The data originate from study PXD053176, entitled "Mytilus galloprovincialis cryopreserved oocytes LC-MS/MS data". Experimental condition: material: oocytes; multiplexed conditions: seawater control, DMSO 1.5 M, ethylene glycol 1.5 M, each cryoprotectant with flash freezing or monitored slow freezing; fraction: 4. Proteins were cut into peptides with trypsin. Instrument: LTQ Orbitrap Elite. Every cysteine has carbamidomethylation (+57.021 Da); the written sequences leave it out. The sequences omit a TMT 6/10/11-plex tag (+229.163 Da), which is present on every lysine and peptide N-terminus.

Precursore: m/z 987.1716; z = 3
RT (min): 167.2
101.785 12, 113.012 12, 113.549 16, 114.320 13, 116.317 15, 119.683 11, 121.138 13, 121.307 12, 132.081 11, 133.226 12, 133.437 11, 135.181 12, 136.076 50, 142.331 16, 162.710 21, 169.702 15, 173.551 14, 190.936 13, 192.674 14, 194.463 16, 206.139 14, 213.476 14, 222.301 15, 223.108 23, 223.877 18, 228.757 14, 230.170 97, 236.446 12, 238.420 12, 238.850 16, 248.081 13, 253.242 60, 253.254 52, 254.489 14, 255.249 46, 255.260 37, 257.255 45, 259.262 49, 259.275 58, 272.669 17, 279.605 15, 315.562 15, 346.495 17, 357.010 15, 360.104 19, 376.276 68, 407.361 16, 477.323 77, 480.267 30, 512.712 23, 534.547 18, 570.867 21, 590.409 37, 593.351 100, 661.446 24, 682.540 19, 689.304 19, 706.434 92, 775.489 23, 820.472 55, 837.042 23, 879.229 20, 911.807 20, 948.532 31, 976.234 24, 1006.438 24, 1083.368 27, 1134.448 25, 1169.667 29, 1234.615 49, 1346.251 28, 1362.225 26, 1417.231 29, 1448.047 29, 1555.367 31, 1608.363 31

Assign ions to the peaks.
- 376.28: y1
- 477.32: y2
- 590.41: y3
- 661.45: y4
- 775.49: y5
- 480.27: b2
- 593.35: b3
- 706.43: b4
- 820.47: b5
- 948.53: b6
- 360.10: int. DDE
- 136.08: Y immonium
- 230.17: tag ion

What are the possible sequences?
* YSLLNQNDGVSYDDELENALTK [99%]

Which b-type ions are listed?
b2, b3, b4, b5 and b6.

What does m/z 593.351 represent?
The ion at m/z 593.351 is b3, corresponding to the first 3 residues (YSL), charge 1+.